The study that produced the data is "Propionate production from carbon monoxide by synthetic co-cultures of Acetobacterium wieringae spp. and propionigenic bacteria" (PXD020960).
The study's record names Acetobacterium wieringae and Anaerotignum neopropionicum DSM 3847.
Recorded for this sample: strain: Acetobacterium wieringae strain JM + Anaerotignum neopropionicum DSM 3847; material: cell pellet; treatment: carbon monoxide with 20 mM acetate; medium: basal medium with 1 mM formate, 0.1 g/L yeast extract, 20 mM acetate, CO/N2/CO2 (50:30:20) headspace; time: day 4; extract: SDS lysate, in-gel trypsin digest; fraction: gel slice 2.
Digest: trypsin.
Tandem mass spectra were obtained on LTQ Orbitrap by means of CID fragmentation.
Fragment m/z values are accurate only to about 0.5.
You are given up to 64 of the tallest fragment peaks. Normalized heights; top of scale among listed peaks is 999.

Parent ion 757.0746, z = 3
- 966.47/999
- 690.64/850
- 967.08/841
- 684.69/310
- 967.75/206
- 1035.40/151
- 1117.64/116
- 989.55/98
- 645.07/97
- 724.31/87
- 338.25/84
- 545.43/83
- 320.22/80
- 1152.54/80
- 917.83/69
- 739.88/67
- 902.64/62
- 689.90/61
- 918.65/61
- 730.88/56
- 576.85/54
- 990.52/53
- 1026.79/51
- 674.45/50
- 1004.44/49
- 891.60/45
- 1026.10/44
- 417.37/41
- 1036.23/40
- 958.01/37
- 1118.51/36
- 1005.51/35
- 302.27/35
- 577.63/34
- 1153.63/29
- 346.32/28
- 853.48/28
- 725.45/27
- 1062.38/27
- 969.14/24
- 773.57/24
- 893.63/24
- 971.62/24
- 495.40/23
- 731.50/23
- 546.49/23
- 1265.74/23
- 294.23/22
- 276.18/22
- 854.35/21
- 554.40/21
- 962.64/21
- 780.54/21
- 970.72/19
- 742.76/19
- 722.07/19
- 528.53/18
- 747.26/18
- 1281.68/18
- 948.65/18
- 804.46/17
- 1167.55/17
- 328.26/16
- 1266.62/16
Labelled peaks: 346.32 [y3 +QAK] | 417.37 [y4 +A] | 545.43 [y5 +K] | 674.45 [y6 +E] | 773.57 [y7 +V] | 902.64 [y8 +E] | 989.55 [y9 +S] | 495.40 [y9++] | 1152.54 [y10 +Y] | 576.85 [y10++] | 1265.74 [y11 +L] | 689.90 [y12++ +L] | 853.48 [y15++ +IVD] | 966.47 [y17++ +PE] | 645.07 [y17+++] | 1035.40 [y18++ +H] | 724.31 [y19+++ +T] | 338.25 [b3 +VTH] | 891.60 [b8] | 1004.44 [b9 +L] | 1117.64 [b10 +L] | 962.64 [b17++] | 328.26 [y3-H2O] | 971.62 [y9-H2O] | 320.22 [b3-H2O] | 739.88 [b13-H2O++] | 684.69 [b12++ or b18+++] | 546.49 [y5 iso1] | 990.52 [y9 iso1] | 1005.51 [b9 iso1] | 1118.51 [b10 iso1] | 1153.63 [y10 iso1] | 1266.62 [y11 iso1]
Possible identities:
1. VTHPEIVDLLYSEVEKAQAK 99%
Modifications: none
Formula: C102H165N25O33
Theoretical neutral mass: 2268.2002 Da
Precursor error: +0.8 ppm
Share of listed intensity explained: 52%
From protein: 2,3-diketo-L-gulonate-binding periplasmic protein YiaO (yiaO_1, A0A136WHI4)
Protein positions: 351-370
Precursor neutral mass: 2268.202 Da
Residues whose order the peaks leave open: P4-E5, I6-D8, Q18-K20